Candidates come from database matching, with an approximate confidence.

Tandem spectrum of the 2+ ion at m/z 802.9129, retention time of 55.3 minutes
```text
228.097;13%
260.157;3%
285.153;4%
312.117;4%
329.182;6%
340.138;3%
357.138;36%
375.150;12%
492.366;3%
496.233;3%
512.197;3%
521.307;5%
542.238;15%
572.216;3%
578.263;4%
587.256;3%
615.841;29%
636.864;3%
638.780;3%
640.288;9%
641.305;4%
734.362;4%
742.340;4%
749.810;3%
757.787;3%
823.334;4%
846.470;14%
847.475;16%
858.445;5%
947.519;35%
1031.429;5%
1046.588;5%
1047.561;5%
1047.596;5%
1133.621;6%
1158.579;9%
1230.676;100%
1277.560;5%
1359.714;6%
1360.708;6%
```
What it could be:
- [Carbamidomethyl]-STEPSVTPDLLNFK (75%)
Precursor neutral mass: 1603.811 Da
Interpreted peaks:
ion	m/z
b2-18	228.097
b3-18	357.138
b3	375.150
y4	521.307
y11(2+)	615.841
b6-18	640.288
y7	846.470
y8	947.519
y9	1046.588
y9 M+1	1047.596
y10	1133.621
y11	1230.676
y12	1359.714
y12 M+1	1360.708

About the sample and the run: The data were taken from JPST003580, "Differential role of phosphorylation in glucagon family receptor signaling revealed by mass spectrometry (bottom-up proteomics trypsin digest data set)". This sample is of Homo sapiens origin. Sample conditions: strain: FreeStyle 293-F; material: cells; treatment: vehicle (DMSO); time: 10 min. Proteolysis: trypsin.